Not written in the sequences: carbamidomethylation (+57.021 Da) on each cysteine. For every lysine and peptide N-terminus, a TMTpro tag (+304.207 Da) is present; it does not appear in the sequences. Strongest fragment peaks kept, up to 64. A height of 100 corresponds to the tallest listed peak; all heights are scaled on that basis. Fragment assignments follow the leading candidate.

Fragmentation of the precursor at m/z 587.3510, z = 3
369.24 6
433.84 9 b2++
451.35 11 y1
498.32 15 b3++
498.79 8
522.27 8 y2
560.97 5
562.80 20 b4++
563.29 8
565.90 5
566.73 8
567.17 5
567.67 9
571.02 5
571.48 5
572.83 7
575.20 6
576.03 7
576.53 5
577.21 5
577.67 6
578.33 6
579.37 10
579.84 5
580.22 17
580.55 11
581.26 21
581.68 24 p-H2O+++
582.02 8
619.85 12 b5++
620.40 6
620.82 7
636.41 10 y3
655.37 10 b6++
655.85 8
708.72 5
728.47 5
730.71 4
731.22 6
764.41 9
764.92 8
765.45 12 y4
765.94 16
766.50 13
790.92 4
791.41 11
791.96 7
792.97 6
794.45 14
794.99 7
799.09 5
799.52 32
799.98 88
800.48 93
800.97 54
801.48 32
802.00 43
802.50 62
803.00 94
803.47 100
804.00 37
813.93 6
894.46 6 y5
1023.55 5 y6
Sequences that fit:
#1 KEEENAK (90%)
Chemical formula: C58[13C]21H133N13[15N]6O24
Error: +0.8 ppm
Explained intensity: 13%
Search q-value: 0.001
Order taken from the database: none

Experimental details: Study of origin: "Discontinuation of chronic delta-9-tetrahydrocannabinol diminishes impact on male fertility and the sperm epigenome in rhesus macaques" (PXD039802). The sample analysed here came from Macaca mulatta. Experimental condition: run type: fraction series; material: seminal fluid; mixed conditions: pre-THC, moderate THC, heavy THC and post-discontinuation samples plus pooled reference. Digestion of the proteins employed trypsin. The peptides were measured on Orbitrap Fusion. Fragment tolerance: 0.5 m/z.